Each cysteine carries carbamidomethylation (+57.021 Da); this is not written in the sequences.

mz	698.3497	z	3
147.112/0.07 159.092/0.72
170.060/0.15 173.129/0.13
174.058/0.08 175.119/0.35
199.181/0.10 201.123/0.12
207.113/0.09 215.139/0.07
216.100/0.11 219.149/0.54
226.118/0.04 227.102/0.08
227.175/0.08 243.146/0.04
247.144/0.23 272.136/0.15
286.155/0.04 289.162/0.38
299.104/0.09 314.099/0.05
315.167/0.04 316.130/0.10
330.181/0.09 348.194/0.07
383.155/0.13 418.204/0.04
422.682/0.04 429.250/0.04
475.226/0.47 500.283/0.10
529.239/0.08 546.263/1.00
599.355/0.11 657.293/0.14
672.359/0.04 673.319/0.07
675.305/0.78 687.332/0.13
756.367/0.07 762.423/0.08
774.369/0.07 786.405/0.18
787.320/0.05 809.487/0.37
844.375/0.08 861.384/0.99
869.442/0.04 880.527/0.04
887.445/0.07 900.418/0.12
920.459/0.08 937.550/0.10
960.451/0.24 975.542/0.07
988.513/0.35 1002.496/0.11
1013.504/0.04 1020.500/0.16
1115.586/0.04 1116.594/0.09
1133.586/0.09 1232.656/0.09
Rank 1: FVTVNKDDTLVWEAGENR
Chance of being right: 99%
PTMs: none | Formula: C92H141N25O31 | Theoretical neutral mass: 2092.0225 Da | Precursor error: +2.3 ppm | Source protein: CBM20 domain-containing protein (GLYMA_10G298000, A0A0R0I7Q2) | Location: 147-164
Fragment matches:
147.112/0.07(unassigned) 159.092/0.72(W immonium)
170.060/0.15(unassigned) 173.129/0.13(internal-VT-CO)
174.058/0.08(unassigned) 175.119/0.35(y1)
199.181/0.10(unassigned) 201.123/0.12(internal-VT)
207.113/0.09(unassigned) 215.139/0.07(internal-TL)
216.100/0.11(unassigned) 219.149/0.54(a2)
226.118/0.04(unassigned) 227.102/0.08(unassigned)
227.175/0.08(unassigned) 243.146/0.04(internal-NK)
247.144/0.23(b2) 272.136/0.15(y2-NH3)
286.155/0.04(internal-VW) 289.162/0.38(y2)
299.104/0.09(unassigned) 314.099/0.05(unassigned)
315.167/0.04(internal-TVN) 316.130/0.10(internal-WE)
330.181/0.09(b3-H2O) 348.194/0.07(b3)
383.155/0.13(unassigned) 418.204/0.04(y3)
422.682/0.04(y7-NH3++) 429.250/0.04(b4-H2O)
475.226/0.47(y4) 500.283/0.10(internal-TLVW)
529.239/0.08(y5-NH3) 546.263/1.00(y5)
599.355/0.11(unassigned) 657.293/0.14(y6-H2O)
672.359/0.04(unassigned) 673.319/0.07(unassigned)
675.305/0.78(y6) 687.332/0.13(unassigned)
756.367/0.07(unassigned) 762.423/0.08(unassigned)
774.369/0.07(unassigned) 786.405/0.18(unassigned)
787.320/0.05(unassigned) 809.487/0.37(unassigned)
844.375/0.08(unassigned) 861.384/0.99(y7)
869.442/0.04(unassigned) 880.527/0.04(unassigned)
887.445/0.07(unassigned) 900.418/0.12(unassigned)
920.459/0.08(unassigned) 937.550/0.10(unassigned)
960.451/0.24(y8) 975.542/0.07(unassigned)
988.513/0.35(unassigned) 1002.496/0.11(b9-H2O)
1013.504/0.04(unassigned) 1020.500/0.16(b9)
1115.586/0.04(unassigned) 1116.594/0.09(unassigned)
1133.586/0.09(b10) 1232.656/0.09(b11)

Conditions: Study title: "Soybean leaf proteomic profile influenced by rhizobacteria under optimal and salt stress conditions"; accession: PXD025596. Taxon: Glycine max. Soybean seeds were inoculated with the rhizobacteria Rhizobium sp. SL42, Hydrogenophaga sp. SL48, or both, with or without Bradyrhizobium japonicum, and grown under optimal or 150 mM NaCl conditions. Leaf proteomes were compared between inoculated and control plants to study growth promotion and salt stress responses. Experimental condition: material: leaf; setting: growth chamber, vermiculite; time: 28 days after planting. Protein digestion was performed with trypsin. The peptides were measured on Q Exactive HF.